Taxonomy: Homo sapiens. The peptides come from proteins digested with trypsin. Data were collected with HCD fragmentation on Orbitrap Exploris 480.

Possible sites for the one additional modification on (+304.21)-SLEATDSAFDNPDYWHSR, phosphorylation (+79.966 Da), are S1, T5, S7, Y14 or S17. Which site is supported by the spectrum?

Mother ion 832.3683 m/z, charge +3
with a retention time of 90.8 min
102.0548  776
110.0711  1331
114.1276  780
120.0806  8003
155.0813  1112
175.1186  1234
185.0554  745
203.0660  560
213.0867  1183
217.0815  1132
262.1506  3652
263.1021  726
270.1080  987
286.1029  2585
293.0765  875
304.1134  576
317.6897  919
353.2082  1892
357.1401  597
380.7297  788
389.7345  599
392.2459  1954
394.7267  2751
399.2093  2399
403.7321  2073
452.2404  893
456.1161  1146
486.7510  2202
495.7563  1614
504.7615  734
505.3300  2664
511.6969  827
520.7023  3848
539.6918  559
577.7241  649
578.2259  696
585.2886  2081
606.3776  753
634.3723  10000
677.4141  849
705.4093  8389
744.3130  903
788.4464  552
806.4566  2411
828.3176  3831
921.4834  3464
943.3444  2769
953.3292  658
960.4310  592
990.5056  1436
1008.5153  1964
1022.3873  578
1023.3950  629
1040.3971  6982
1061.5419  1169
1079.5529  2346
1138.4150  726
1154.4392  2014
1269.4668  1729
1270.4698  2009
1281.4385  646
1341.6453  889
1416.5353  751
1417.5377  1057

With the modification at Y14, the peptide reads (+304.21)-SLEATDSAFDNPDY(+79.97)WHSR. When tested against y2 at 262.1506, y3 at 399.2093 and y4 at 585.2886, the placement at Y14 holds and the placement at S17 does not. Judged by y7 2+ at 520.7023, y5 at 828.3176 and y7 at 1040.3971, the fit is to Y14 and not to S7. y7 2+ at 520.7023, y5 at 828.3176 and y7 at 1040.3971 can be explained by Y14 but not by T5.

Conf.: 0.99
Identified fragments: 175.12: y1, 262.15: y2, 399.21: y3, 585.29: y4, 828.32: y5, 943.34: y6, 1040.40: y7, 520.70: y7 2+, 1154.44: y8, 577.72: y8 2+, 1269.47: y9, 1416.54: y10, 392.25: b1, 505.33: b2, 634.37: b3, 705.41: b4, 806.46: b5, 921.48: b6, 1008.52: b7, 1079.55: b8, 1341.65: b10, 1022.39: y7-H2O, 511.70: y7-H2O 2+, 788.45: b5-H2O, 990.51: b7-H2O, 1061.54: b8-H2O, 606.38: a3, 677.41: a4, 185.06: internal DS-H2O, 203.07: internal DS, 213.09: internal PD, 217.08: internal TD, 263.10: internal FD, 286.10: internal TDS-H2O, 304.11: internal TDS, 456.12: internal PDY(+79.97), 102.05: imm. E, 110.07: imm. H, 120.08: imm. F, 578.23: y8 2+ iso1, 1023.40: y7-H2O iso1, 1270.47: y9 iso1, 1417.54: y10 iso1